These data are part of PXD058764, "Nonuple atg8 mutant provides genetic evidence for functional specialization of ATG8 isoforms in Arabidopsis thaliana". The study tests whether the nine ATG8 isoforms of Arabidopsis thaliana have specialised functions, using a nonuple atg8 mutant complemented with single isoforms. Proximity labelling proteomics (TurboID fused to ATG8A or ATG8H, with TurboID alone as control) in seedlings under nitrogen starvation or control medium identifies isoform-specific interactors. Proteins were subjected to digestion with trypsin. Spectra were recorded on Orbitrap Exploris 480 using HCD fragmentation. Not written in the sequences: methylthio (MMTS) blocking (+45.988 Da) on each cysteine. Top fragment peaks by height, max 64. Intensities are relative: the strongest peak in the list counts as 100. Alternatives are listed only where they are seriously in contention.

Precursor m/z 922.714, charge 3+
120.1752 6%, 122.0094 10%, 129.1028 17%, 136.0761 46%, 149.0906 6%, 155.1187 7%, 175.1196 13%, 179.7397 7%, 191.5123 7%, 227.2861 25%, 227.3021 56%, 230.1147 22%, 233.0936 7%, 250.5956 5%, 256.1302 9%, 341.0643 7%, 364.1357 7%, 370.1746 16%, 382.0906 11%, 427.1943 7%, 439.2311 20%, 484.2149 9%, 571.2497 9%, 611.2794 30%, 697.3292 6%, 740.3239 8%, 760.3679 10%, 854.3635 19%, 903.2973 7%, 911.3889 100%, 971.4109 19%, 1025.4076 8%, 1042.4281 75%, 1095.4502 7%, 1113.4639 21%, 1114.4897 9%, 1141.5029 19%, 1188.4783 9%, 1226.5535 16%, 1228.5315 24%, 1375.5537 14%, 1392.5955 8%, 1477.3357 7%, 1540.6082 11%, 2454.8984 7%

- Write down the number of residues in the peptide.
  Residue count: 23.

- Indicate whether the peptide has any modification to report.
  Negative.

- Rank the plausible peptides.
  VKEDYDLCTICYSVMGNEGDYTR (prob. 98%)

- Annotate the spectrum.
  136.0761,imm. Y
175.1196,y1
364.1357,internal LCT
439.2311,y3
571.2497,y10^2+
611.2794,y5
740.3239,y6
854.3635,y7
911.3889,y8
1025.4076,y9-NH3
1042.4281,y9
1095.4502,b9-H2O
1113.4639,b9
1141.5029,y10
1226.5535,b10
1228.5315,y11
1375.5537,b11
1540.6082,y13

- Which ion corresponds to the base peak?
  Peak m/z 911.3889 -> y8: the last 8 residues (GNEGDYTR), charge 1+.